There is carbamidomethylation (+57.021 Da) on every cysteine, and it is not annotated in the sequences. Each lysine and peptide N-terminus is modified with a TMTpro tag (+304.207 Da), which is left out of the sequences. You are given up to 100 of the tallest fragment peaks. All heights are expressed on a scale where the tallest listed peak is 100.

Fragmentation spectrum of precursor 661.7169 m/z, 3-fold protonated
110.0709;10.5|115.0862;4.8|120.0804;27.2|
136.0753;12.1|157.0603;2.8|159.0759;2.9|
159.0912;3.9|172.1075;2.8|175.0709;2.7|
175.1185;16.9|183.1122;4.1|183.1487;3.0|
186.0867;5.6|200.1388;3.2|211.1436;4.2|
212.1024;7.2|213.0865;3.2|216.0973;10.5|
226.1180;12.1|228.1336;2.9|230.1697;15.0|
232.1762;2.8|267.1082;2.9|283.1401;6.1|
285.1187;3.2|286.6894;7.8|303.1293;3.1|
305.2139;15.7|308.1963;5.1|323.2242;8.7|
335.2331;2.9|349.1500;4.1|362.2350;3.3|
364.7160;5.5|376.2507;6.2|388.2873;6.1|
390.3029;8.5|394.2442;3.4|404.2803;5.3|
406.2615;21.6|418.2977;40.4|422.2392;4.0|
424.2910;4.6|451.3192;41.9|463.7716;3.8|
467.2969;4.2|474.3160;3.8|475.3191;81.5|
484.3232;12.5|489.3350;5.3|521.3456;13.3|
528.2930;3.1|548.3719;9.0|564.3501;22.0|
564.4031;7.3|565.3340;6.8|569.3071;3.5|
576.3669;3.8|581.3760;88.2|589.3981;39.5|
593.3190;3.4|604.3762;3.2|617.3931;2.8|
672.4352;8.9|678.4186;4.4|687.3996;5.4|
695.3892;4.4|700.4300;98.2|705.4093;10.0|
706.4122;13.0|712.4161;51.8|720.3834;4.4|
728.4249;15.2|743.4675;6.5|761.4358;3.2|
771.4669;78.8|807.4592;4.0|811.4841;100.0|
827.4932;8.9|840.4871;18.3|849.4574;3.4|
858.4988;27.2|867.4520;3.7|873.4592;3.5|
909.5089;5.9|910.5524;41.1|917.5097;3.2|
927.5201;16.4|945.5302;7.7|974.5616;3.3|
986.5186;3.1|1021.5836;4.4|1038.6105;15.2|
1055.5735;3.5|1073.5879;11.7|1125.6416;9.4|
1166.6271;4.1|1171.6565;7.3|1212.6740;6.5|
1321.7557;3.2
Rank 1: LGPQASSQVVMPPLVR (very high, 99%)
Intensity explained: 66% | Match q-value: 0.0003 | From protein: Transcriptional repressor p66 alpha (Gatad2a, Q8CHY6) | Protein positions: 230-245 | Precursor neutral mass: 1982.129 Da | Order taken from the database: P3-Q4, P13-V15
Peak assignments:
  175.12 y1
  484.32 y4
  581.38 y5
  712.42 y6
  811.48 y7
  910.55 y8
  1038.61 y9
  1125.64 y10
  1212.67 y11
  418.30 b1
  475.32 b2
  700.43 b4
  771.47 b5
  858.50 b6
  945.53 b7
  1073.59 b8
  467.30 y4-NH3
  564.35 y5-NH3
  695.39 y6-NH3
  1021.58 y9-NH3
  840.49 b6-H2O
  927.52 b7-H2O
  1055.57 b8-H2O
  390.30 a1
  672.44 a4
  743.47 a5
  157.06 SS-H2O internal
  159.08 AS internal
  175.07 SS internal
  183.15 PL-CO internal
  200.14 QV-CO internal
  211.14 PL internal
  216.10 SQ internal
  226.12 PQ internal
  228.13 QV internal
  283.14 GPQ internal
  285.12 SSQ-H2O internal
  303.13 SSQ internal
  308.20 PPL internal
  305.21 cleaved tag

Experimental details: The sample was prepared from Mus musculus. Conditions of this sample: material: chondrocytes; extract: total protein (unenriched); fraction: 01. The digest was prepared with trypsin. The peptides were measured on Orbitrap Fusion Lumos.